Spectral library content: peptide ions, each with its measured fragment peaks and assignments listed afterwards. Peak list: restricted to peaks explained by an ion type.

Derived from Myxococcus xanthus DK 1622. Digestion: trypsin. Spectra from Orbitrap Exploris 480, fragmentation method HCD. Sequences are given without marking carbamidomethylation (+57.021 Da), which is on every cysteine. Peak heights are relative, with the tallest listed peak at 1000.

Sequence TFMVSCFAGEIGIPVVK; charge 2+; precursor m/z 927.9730
442.3027[1000] "y4"
1376.7297[490] "y13"
380.1645[357] "b3"
982.5901[291] "y10"
911.5610[286] "y9"
1129.6686[169] "y11"
725.4886[167] "y7"
1289.6910[163] "y12"
612.4074[162] "y6"
1475.8082[151] "y14"
1606.8312[81] "y15"
479.2345[70] "b4"
451.2385[53] "a4"
318.1459[41] "int. MVS"
566.2627[40] "b5"
466.1741[39] "int. SCFA"
424.2897[33] "y4-H2O"
Est. probability: 0.90

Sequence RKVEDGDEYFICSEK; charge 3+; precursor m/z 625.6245
783.3711[1000] "y6"
636.3024[740] "y5"
523.2184[632] "y4"
400.6986[531] "b7^2"
929.4325[449] "b8"
946.4348[449] "y7"
465.2202[343] "b8^2"
800.3895[265] "b7"
363.1876[211] "y3"
546.7515[203] "b9^2"
1092.4980[191] "b9"
620.2877[183] "b10^2"
619.9558[134] "p-H2O^3+i"
1075.4755[127] "y8"
628.3406[125] "b5"
392.1905[123] "y6^2"
314.6746[114] "b5^2"
685.3643[102] "b6"
513.3155[101] "b4"
619.6211[100] "p-H2O^3"
456.2149[98] "b8-H2O^2"
283.1435[83] "int. YF-CO"
537.7460[80] "b9-H2O^2"
1239.5643[79] "b10"
391.6931[78] "b7-H2O^2"
782.3795[76] "b7-H2O"
473.7220[67] "y7^2"
1057.4657[57] "y8-H2O"
311.1386[55] "int. YF"
384.2725[53] "b3"
288.0828[53] "int. DGD"
901.4407[53] "a8"
911.4206[53] "b8-H2O"
276.1553[50] "y2"
611.2784[42] "b10-H2O^2"
343.1869[41] "b6^2"
265.1194[41] "int. EY-CO"
318.6549[41] "y5^2"
258.1453[39] "y2-H2O"
377.1128[39] "int. CSE"
261.1605[38] "int. FI"
293.1125[38] "int. EY"
495.3062[35] "b4-H2O"
359.1031[33] "int. CSE-H2O"
1064.5043[33] "a9"
1247.5278[32] "y10"
417.1241[29] "int. EDGD"
1190.4995[28] "y9"
285.2030[28] "b2"
505.2064[27] "y4-H2O"
302.0985[27] "int. EDG"
305.6705[27] "b5-H2O^2"
1074.4901[26] "b9-H2O"
274.1228[26] "int. IC"
765.3585[25] "y6-H2O"
912.4106[23] "b8-NH3"
421.1913[22] "int. FIC"
756.8444[20] "b12^2"
668.3415[20] "b6-NH3"
676.8248[20] "b11^2"
506.1968[20] "y4-NH3"
284.0879[19] "int. EDG-H2O"
485.3187[19] "a4"
356.2781[18] "a3"
257.1604[17] "b4^2"
345.1770[16] "y3-H2O"
Est. probability: 0.99

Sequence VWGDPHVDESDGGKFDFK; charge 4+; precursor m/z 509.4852
294.1815[1000] "y2"
526.5796[544] "y14^3"
258.1607[347] "a2"
286.1549[296] "b2"
399.7113[288] "y7^2"
789.3646[206] "y14^2"
672.3081[181] "y12^2"
494.2288[152] "y13^3"
458.2046[131] "b4"
740.8381[122] "y13^2"
583.9300[117] "y16^3"
556.2750[112] "y4"
646.2883[99] "y17^3+i"
798.4160[81] "y7"
622.7731[80] "y11^2"
276.1717[78] "y2-H2O"
645.9584[73] "y17^3"
500.7387[65] "y9^2"
875.8907[59] "y16^2+i"
449.2165[59] "int. DPHV"
913.4318[56] "y8"
578.2546[56] "int. PHVDE"
1244.5570[53] "y11"
334.1895[53] "int. PHV"
565.2635[46] "y10^2"
875.3889[46] "y16^2"
409.2075[39] "y3"
1000.4749[39] "y9"
277.1559[33] "y2-NH3"
407.1653[28] "int. GDPH"
Est. probability: 0.99

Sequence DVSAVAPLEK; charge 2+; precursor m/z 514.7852
814.4672[1000] "y8"
486.2932[655] "y4"
557.3303[494] "y5"
656.3979[433] "y6"
727.4351[215] "y7"
284.1240[202] "b3-H2O"
340.1878[166] "int. PLE"
355.1613[162] "b4-H2O"
258.1452[156] "y2-H2O"
276.1572[112] "y2"
302.1326[111] "b3"
373.1713[73] "b4"
539.3193[56] "y5-H2O"
411.2233[51] "int. APLE"
468.2822[43] "y4-H2O"
282.1805[34] "int. APL"
329.1836[30] "int. SAVA"
399.2258[30] "y8-NH3^2"
389.2369[30] "y3"
506.2779[24] "p-NH3^2"
339.2027[23] "int. AVAP"
472.2448[21] "b5"
505.7812[20] "p-H2O^2"
796.4534[20] "y8-H2O"
268.1643[19] "int. VAP"
357.2157[19] "int. VSAV"
Est. probability: 0.99